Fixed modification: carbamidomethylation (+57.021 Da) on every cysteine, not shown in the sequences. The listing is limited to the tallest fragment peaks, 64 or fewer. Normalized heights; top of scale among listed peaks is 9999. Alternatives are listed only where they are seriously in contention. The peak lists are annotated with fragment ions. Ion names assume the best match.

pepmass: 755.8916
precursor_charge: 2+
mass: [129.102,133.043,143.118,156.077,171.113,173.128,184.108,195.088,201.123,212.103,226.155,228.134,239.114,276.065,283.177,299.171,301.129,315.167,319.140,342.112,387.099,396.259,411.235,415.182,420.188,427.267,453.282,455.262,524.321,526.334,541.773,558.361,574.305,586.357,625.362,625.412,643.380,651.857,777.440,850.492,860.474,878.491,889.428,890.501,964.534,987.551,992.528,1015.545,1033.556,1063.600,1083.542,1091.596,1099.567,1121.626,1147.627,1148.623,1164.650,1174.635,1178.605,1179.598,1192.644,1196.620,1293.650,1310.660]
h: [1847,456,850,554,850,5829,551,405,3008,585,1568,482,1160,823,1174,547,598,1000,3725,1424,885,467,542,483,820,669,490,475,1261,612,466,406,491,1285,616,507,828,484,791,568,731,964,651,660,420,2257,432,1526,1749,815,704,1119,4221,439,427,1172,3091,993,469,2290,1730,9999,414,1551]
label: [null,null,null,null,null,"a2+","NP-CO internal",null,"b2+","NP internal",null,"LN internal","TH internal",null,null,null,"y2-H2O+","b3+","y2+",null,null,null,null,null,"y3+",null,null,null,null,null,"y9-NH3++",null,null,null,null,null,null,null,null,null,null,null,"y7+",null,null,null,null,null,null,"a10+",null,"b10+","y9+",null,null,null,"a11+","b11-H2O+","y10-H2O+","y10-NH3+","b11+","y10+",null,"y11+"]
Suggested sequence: SLNPPIRQGQTHY
ID confidence: 99%
Could also be: -
Mods: none; Chemical formula: C66H103N21O20; Calculated monoisotopic mass: 1509.7688 Da; Precursor mass error: -0.1 ppm; Organism: Caenorhabditis elegans; Residues whose order the peaks leave open: S1-L2, P5-I6, R7-Q10, H12-Y13

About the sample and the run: The biological material was derived from Caenorhabditis elegans. For digestion, chymotrypsin was used.